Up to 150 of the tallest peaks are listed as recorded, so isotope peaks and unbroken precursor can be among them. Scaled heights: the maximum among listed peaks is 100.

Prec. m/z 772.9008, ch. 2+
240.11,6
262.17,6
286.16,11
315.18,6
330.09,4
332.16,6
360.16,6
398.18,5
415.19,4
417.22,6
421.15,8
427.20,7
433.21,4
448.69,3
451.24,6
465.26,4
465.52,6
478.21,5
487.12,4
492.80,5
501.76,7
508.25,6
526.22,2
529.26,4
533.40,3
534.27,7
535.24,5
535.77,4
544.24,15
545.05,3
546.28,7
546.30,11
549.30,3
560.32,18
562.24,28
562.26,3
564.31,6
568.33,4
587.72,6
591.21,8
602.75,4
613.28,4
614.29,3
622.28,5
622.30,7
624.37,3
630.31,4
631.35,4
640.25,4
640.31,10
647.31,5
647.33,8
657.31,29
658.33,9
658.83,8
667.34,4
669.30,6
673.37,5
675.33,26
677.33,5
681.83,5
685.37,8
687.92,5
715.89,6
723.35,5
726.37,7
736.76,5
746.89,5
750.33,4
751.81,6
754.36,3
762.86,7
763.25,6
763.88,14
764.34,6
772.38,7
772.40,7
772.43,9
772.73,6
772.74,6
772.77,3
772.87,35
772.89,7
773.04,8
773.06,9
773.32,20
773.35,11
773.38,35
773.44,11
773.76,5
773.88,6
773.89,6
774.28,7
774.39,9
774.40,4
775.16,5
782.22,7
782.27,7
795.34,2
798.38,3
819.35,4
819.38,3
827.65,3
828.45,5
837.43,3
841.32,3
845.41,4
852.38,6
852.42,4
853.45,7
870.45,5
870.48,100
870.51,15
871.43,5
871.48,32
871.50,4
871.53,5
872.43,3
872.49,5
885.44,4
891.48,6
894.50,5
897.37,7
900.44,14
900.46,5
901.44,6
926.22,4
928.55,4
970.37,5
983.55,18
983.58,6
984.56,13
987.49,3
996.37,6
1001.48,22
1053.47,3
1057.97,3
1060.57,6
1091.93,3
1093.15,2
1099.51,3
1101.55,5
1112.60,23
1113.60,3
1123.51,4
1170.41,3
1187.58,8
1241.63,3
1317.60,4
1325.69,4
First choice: TTTEELPAAAQAVSR
Confidence in the match: probable, 90%
Monoisotopic mass: 1543.7842 Da
Explained intensity: 28%
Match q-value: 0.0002
From protein: Centrosomal protein 20 (Cep20, Q9CZS3)
Location: 160-174
Organism: Mus musculus
Neutral mass: 1543.787 Da
Peaks accounted for:
- b4-H2O+, 415.19
- b4+, 433.21
- b5-H2O+, 544.24
- y5+, 560.32
- b5+, 562.24
- y6+, 631.35
- a6+, 647.33
- b6-H2O+, 657.31
- b6+, 675.33
- y7-NH3+, 685.37
- b7-H2O+, 754.36
- y9-NH3+, 853.45
- y9+, 870.48
- y9+ 13C, 871.48
- y10+, 983.58
- y11+, 1112.60
- y11+ 13C, 1113.60
- y13-NH3+, 1325.69

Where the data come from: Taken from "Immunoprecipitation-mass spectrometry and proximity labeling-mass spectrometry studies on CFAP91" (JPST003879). Sample origin: Mus musculus. The digesting enzyme was trypsin.